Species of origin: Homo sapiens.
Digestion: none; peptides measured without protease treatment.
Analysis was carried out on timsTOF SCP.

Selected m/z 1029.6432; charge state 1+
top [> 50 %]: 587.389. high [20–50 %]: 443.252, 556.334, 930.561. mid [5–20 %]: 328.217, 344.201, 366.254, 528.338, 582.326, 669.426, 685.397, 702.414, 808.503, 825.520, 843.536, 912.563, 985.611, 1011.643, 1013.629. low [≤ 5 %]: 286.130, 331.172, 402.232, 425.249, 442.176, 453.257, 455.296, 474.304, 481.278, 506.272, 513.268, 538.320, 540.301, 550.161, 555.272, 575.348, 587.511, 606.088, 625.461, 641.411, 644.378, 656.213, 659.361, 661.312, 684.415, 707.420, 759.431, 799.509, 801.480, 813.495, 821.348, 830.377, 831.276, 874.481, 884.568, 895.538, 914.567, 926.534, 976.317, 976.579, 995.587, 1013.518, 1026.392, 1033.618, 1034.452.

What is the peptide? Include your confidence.
IITDLLRSV
Match probability: 99%

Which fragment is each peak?
474.30,y4
587.39,y5
702.41,y6
443.25,b4
556.33,b5
669.43,b6
825.52,b7
912.56,b8
685.40,y6-NH3
538.32,b5-H2O
808.50,b7-NH3
528.34,a5
884.57,a8

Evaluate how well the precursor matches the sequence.
Since the calculated m/z is 1029.6303, the error works out to +12.6 ppm.